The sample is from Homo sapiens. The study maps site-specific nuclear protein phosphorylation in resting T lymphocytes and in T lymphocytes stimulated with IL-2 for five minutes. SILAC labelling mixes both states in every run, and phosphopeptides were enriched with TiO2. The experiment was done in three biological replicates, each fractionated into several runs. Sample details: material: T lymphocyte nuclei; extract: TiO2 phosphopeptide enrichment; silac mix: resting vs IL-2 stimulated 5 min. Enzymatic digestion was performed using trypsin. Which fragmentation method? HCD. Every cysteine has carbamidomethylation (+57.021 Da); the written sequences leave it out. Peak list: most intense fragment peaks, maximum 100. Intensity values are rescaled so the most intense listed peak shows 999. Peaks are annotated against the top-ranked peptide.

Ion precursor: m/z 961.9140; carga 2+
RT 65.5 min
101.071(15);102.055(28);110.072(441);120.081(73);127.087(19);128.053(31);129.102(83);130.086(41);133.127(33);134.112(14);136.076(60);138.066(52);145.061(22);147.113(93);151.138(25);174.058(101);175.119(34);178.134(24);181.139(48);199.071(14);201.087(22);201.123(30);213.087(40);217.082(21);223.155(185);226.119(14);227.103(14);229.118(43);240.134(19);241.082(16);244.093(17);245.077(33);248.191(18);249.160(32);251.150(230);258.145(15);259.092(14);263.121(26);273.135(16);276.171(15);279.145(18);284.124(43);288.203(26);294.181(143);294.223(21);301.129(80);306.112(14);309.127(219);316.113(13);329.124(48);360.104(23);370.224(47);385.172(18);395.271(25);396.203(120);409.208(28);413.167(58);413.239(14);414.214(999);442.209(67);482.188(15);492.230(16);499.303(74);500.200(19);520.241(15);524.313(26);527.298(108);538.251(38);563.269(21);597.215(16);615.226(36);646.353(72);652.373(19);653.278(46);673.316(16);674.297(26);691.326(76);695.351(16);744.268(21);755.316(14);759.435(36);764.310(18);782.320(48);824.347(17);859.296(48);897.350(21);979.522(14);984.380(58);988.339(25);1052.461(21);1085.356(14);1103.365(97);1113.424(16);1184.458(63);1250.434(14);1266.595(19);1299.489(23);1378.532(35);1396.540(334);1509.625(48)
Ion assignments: y1 (147.11); y2 (294.18); y3 (409.21); y4 (538.25); y5 (653.28); y6 (782.32); y7 (897.35); y8 (984.38); y9 (1113.42); y10 (1184.46); y11 (1299.49); y12 (1396.54); y13 (1509.63); y13++ (755.32); b3 (414.21); b4 (527.30); y1-H2O (129.10); y1-NH3 (130.09); y2-H2O (276.17); y4-H2O (520.24); y6-H2O (764.31); y12-H2O (1378.53); b3-H2O (396.20); a2 (249.16); a4 (499.30); int. ES-H2O (199.07); int. AE (201.09); int. PD (213.09); int. ES (217.08); int. HL-CO (223.16); int. DE (245.08); int. HL (251.15); int. YH-CO (273.14); int. PDA (284.12); int. YH (301.13); int. DAE (316.11); int. DED (360.10); int. PDAE (413.17); int. PDAES (500.20); int. PDAESD (615.23); immonium E (102.06); immonium H (110.07); immonium F (120.08); immonium Y (136.08)
Proposed peptides:
* IYHLPDAESDEDEDFK: 99%
Modifications: none | Calculated mass: 1921.8218 Da | Precursor error: -4.3 ppm | Protein's organism: Homo sapiens